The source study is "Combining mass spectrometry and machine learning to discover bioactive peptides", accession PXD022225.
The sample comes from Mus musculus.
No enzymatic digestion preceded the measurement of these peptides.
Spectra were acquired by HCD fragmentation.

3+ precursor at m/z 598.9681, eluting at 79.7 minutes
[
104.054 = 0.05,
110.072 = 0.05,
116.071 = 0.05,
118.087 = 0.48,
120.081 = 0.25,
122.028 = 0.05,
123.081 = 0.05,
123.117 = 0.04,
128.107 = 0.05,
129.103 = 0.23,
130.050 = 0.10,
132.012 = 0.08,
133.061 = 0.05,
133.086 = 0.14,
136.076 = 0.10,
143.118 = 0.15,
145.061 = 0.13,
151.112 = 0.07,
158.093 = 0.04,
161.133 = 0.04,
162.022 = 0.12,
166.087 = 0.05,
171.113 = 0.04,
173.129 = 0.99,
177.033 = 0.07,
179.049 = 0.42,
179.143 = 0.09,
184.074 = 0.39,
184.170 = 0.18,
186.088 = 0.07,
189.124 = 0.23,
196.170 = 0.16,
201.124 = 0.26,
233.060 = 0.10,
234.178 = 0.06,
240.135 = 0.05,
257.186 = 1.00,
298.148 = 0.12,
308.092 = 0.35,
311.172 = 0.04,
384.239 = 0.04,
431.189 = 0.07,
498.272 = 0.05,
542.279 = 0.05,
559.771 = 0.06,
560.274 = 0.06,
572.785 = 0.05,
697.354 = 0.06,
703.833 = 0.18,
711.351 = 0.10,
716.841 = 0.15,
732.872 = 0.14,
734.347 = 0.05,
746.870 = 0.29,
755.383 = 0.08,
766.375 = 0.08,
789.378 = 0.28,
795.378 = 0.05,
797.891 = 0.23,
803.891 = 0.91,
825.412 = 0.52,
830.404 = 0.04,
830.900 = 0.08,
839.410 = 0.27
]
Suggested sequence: TVFDRDNNRVGFANAV
Probability correct: 0.90
PTMs: none
Calculated monoisotopic mass: 1793.8809 Da
Precursor mass error: +0.9 ppm
Explained intensity: 44%
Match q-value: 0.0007
Protein match: Cathepsin D (Ctsd, P18242)
Position in protein: 393-408
Organism: Mus musculus
Precursor neutral mass: 1793.882 Da
Residues whose order the peaks leave open: T1-V2, F3-D6, N7-R9, V10-F12
Peak annotations:
[
104.054 = 0.05 = none,
110.072 = 0.05 = none,
116.071 = 0.05 = none,
118.087 = 0.48 = y1,
120.081 = 0.25 = Imm-F,
122.028 = 0.05 = none,
123.081 = 0.05 = none,
123.117 = 0.04 = none,
128.107 = 0.05 = none,
129.103 = 0.23 = none,
130.050 = 0.10 = none,
132.012 = 0.08 = none,
133.061 = 0.05 = none,
133.086 = 0.14 = none,
136.076 = 0.10 = none,
143.118 = 0.15 = none,
145.061 = 0.13 = none,
151.112 = 0.07 = none,
158.093 = 0.04 = int(AN-CO),
161.133 = 0.04 = none,
162.022 = 0.12 = none,
166.087 = 0.05 = none,
171.113 = 0.04 = y2-H2O,
173.129 = 0.99 = a2,
177.033 = 0.07 = none,
179.049 = 0.42 = none,
179.143 = 0.09 = none,
184.074 = 0.39 = none,
184.170 = 0.18 = none,
186.088 = 0.07 = int(AN),
189.124 = 0.23 = y2,
196.170 = 0.16 = none,
201.124 = 0.26 = b2,
233.060 = 0.10 = none,
234.178 = 0.06 = none,
240.135 = 0.05 = none,
257.186 = 1.00 = none,
298.148 = 0.12 = none,
308.092 = 0.35 = none,
311.172 = 0.04 = none,
384.239 = 0.04 = none,
431.189 = 0.07 = none,
498.272 = 0.05 = none,
542.279 = 0.05 = none,
559.771 = 0.06 = b9++,
560.274 = 0.06 = b9++ M+1,
572.785 = 0.05 = none,
697.354 = 0.06 = none,
703.833 = 0.18 = none,
711.351 = 0.10 = b12++,
716.841 = 0.15 = none,
732.872 = 0.14 = none,
734.347 = 0.05 = b6,
746.870 = 0.29 = b13++,
755.383 = 0.08 = none,
766.375 = 0.08 = none,
789.378 = 0.28 = y14-NH3++,
795.378 = 0.05 = b14-NH3++,
797.891 = 0.23 = y14++,
803.891 = 0.91 = b14++,
825.412 = 0.52 = none,
830.404 = 0.04 = b15-H2O++,
830.900 = 0.08 = b15-NH3++,
839.410 = 0.27 = b15++
]